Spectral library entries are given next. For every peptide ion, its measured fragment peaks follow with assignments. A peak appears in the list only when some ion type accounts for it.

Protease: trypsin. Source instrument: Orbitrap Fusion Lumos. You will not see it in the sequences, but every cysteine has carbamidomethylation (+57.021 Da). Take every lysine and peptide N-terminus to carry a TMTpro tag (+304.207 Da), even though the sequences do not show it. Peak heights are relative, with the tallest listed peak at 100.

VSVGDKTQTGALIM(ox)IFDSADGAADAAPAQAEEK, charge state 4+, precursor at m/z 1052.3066
297.156 15 int PAQ
305.216 17 cleaved tag
404.284 13 b1
451.320 39 y1
538.797 36 y7^2+
580.364 18 y2
597.871 11 b6^2+
709.405 26 y3
712.426 16 b8^2+
762.948 13 b9^2+
780.441 35 y4
791.459 12 b10^2+
826.975 45 b11^2+
883.516 54 b12^2+
884.018 65 b12^2+ isotope
940.058 51 b13^2+
1013.577 54 b14^2+
1070.120 21 b15^2+
1076.587 100 y7
1143.664 12 b16^2+
1147.629 16 y8
1506.749 23 y27^2+
Probability correct: 0.99

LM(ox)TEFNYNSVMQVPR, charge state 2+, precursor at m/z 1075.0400
255.146 4 y2-NH3
272.172 7 y2
305.214 5 cleaved tag
371.239 3 y3
390.304 12 a1
418.298 22 b1
499.298 2 y4
501.337 4 b2-CH4SO
565.335 4 b2
630.341 4 y5
731.424 4 b4-CH4SO
795.424 4 b4
816.436 2 y7
930.485 3 y8
1043.039 100 prec-CH4SO^2+
1093.544 4 y9
1155.596 3 b7-CH4SO
1207.590 4 y10
1354.655 9 y11
1483.691 8 y12
1584.757 5 y13
1667.784 15 y14-CH4SO
Probability correct: 0.99

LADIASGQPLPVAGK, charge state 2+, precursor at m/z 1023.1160
305.213 10 cleaved tag
390.303 8 a1
418.297 26 b1
451.320 17 y1
489.335 14 b2
508.340 36 y2
579.377 39 y3
604.361 64 b3
678.445 2 y4
689.452 4 a4
717.445 31 b4
775.498 100 y5
788.482 37 b5
847.519 2 a6
857.501 3 b6-H2O
875.514 15 b6
888.581 6 y6
914.527 4 b7-H2O
932.533 13 b7
985.634 65 y7
1014.108 4 prec-H2O^2+
1032.599 12 a8
1042.587 4 b8-H2O
1060.593 73 b8
1157.647 5 b9
1170.713 8 y9
1242.736 5 a10
1252.717 3 b10-H2O
1257.742 11 y10
1270.731 31 b10
1328.782 10 y11
1441.870 7 y12
1466.854 4 b12
1537.887 3 b13
1556.895 3 y13
Probability correct: 0.99